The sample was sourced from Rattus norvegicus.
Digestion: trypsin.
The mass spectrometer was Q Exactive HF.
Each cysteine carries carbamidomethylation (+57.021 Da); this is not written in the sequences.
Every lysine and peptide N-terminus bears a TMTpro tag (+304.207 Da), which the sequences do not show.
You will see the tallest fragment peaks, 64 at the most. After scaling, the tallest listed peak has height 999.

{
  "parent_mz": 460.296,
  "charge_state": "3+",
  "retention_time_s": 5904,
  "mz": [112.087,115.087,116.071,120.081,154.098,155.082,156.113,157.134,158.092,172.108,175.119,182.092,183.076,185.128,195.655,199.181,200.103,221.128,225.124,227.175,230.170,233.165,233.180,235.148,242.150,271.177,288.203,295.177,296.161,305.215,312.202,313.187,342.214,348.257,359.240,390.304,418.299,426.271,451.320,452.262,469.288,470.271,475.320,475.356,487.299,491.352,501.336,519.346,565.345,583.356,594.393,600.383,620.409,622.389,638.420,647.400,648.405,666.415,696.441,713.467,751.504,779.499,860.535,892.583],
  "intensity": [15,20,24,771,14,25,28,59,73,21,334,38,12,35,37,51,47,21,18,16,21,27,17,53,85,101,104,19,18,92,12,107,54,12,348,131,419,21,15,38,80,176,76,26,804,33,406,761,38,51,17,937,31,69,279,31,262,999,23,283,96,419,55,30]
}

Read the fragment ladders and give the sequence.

From precursor m/z 460.296 and charge 3+, the neutral mass comes to 1377.866 Da.

The y-ion series, read from the C-terminus, with a start of 19.018 (water plus a proton):
y1 175.119: +156.101 = R
y2 288.203: +113.084 = L/I
y3 359.240: +71.037 = A
y4 487.299: +128.059 = Q
y5 600.383: +113.084 = L/I
y6 713.467: +113.084 = L/I
y7 860.535: +147.068 = F
From the final y ion to the full peptide (MH+): 518.34 = a mass that would fit L/I + T, after taking off the terminal +304.21

b series, N-terminal end first, starting from the mass of a proton (1.007):
b1 418.299: +417.292 = L/I with the terminal +304.21
b2 519.346: +101.047 = T
b3 666.415: +147.069 = F
b4 779.499: +113.084 = L/I
b5 892.583: +113.084 = L/I

The match is the peptide ITFLLQAIR. Its calculated mass is 1377.867 Da. Note that the steps do not separate L from I.

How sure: high, 99%
Ions assigned: [(666.415, "b3"), (600.383, "y5"), (487.299, "y4"), (120.081, "imm. F"), (519.346, "b2"), (779.499, "b4"), (418.299, "b1"), (501.336, "b2-H2O"), (359.240, "y3"), (175.119, "y1"), (713.467, "y6"), (638.420, "a3"), (648.405, "b3-H2O"), (470.271, "y4-NH3"), (390.304, "a1"), (313.187, "internal-LQA"), (288.203, "y2"), (271.177, "y2-NH3"), (751.504, "a4"), (305.215, "tag ion"), (242.150, "internal-LQ"), (469.288, "y4-H2O"), (158.092, "y1-NH3"), (157.134, "internal-AI-CO"), (860.535, "y7"), (342.214, "y3-NH3"), (583.356, "y5-NH3"), (199.181, "internal-LL-CO"), (200.103, "internal-QA"), (185.128, "internal-AI"), (491.352, "a2"), (892.583, "b5"), (696.441, "y6-NH3"), (172.108, "internal-QA-CO"), (426.271, "internal-LLQA"), (227.175, "internal-LL"), (112.087, "imm. R-NH3")]